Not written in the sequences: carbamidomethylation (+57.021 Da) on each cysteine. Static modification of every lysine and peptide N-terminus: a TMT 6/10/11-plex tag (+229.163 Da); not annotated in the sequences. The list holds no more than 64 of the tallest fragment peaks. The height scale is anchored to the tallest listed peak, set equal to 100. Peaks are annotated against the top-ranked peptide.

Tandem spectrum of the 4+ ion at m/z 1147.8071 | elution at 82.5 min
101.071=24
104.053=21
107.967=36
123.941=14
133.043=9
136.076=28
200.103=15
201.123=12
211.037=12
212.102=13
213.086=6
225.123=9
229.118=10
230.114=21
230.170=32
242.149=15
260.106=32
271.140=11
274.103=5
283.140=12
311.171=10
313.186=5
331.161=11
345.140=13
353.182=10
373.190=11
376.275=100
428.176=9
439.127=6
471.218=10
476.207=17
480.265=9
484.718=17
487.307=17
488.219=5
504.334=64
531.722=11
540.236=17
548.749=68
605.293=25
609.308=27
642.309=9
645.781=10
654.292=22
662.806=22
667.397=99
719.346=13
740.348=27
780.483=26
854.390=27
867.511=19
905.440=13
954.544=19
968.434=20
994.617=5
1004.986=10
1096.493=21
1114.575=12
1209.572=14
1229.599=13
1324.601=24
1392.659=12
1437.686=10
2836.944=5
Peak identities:
ion	m/z
imm(Q)	101.071
imm(M)	104.053
imm(C(cam))	133.043
imm(Y)	136.076
int. QA	200.103
int. TV	201.123
int. QT-H2O	212.102
int. ID	229.118
int. QT	230.114
whole tag	230.170
int. QI	242.149
int. MQ	260.106
int. QAA	271.140
int. SAD	274.103
int. LQA	313.186
int. TQT	331.161
int. SADA	345.140
int. IMQ	373.190
y1	376.275
int. YDC	439.127
int. NQID	471.218
b2	480.265
y2-NH3	487.307
int. DIMQ	488.219
y2	504.334
b3	609.308
y3	667.397
b4	740.348
y4	780.483
b5	854.390
y5	867.511
y6	954.544
b6	968.434
b7	1096.493
y7	1114.575
b8	1209.572
y8	1229.599
b9	1324.601
y9	1392.659
b10	1437.686
Call: YSEMNNQIDIMQLQAAQTVTQTSADAIYDCSSLYQK selected as M+1
Posterior probability: 95%
Alternatives: none
PTMs: only the fixed ones
Elemental formula: C190[13C]8H314N48[15N]2O68S3
Explained intensity: 69%
Bond coverage: 18 of 35
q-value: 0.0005
Source protein: Angiopoietin-related protein 7 (ANGPTL7, O43827)
Location: 102-137
Measured neutral mass: 4587.199 Da (M+1 peak)
Order not shown by the fragments: Y1-S2, M11-I27

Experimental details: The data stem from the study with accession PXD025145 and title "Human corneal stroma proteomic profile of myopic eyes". The sample comes from Homo sapiens. The sample: run type: fraction series; material: corneal stroma tissue (surgical lenticule); clinical group: myopia; tmt channels: low myopia (3 pools) and high myopia (3 pools); fraction: fraction 11. Digest: trypsin. Instrument: Q Exactive; fragmentation: HCD.